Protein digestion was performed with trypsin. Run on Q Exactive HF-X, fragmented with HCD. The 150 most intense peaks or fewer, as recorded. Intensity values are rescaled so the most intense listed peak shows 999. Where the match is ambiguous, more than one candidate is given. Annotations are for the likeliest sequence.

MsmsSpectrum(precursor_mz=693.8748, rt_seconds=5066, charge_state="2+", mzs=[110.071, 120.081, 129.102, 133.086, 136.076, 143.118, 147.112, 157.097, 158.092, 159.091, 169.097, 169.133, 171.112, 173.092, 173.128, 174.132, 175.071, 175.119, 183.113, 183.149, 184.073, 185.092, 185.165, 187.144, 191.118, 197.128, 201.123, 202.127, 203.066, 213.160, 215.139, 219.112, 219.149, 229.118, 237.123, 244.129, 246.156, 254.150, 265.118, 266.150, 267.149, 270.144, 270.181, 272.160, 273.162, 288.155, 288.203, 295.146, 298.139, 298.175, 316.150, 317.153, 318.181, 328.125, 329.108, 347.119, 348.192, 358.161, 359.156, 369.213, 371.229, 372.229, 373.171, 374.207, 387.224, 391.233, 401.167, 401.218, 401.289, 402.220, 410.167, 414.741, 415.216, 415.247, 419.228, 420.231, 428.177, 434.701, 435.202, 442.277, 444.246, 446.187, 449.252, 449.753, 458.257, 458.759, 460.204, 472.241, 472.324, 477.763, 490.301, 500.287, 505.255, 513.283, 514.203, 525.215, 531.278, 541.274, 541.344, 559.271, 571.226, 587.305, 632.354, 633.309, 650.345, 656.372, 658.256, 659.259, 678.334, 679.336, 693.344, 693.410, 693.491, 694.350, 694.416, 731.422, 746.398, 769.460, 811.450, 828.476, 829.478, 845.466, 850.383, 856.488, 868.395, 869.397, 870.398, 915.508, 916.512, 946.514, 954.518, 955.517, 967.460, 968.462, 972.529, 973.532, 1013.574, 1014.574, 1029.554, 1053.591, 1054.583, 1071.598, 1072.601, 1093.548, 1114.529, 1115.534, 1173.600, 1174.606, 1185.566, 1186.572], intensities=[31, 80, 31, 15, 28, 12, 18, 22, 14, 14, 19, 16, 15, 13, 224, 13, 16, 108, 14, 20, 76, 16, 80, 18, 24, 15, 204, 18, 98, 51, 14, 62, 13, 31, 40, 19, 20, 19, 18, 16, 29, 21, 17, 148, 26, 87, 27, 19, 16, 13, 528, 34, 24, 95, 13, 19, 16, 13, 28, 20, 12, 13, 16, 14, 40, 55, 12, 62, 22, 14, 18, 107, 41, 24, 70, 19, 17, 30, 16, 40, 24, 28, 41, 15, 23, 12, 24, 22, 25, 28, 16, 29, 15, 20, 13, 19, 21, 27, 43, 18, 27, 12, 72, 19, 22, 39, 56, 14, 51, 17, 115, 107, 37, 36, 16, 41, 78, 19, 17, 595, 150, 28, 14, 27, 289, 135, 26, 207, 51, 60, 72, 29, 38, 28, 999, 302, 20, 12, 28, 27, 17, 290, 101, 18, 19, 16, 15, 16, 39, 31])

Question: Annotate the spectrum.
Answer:
175.119 y1 +R
288.203 y2 +L
401.289 y3 +L
472.324 y4 +A
632.354 y5 +C[Carbamidomethyl]
731.422 y6 +V
828.476 y7 +P
414.741 y7^2
915.508 y8 +S
458.257 y8^2
972.529 y9 +G
1071.598 y10 +V
203.066 b2 +SD
316.150 b3 +I
415.216 b4 +V
472.241 b5 +G
559.271 b6 +S
158.092 y1-17
811.450 y7-17
449.252 y8-18^2
954.518 y9-18
477.763 y9-18^2
1053.591 y10-18
298.139 b3-18
175.071 a2
288.155 a3
387.224 a4
444.246 a5
531.278 a6
129.102 VG-28 internal
157.097 VG internal
169.133 PV-28 internal
185.092 SP internal
185.165 IV-28 internal
197.128 PV internal
201.123 DI-28 internal
213.160 IV internal
229.118 DI internal
244.129 VGS internal
270.181 IVG internal
202.127 DI-28 internal 13C
317.153 b3 13C
415.247 y7^2 13C
449.753 y8-18^2 13C
458.759 y8^2 13C
829.478 y7 13C
916.512 y8 13C
955.517 y9-18 13C
973.532 y9 13C
1072.601 y10 13C

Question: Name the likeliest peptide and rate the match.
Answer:
1. SDIVGSPVC[Carbamidomethyl]ALLR, probability 0.99

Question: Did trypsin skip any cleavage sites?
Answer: Missed cleavages: none.

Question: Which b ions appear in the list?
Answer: b2, b3, b4, b5 and b6.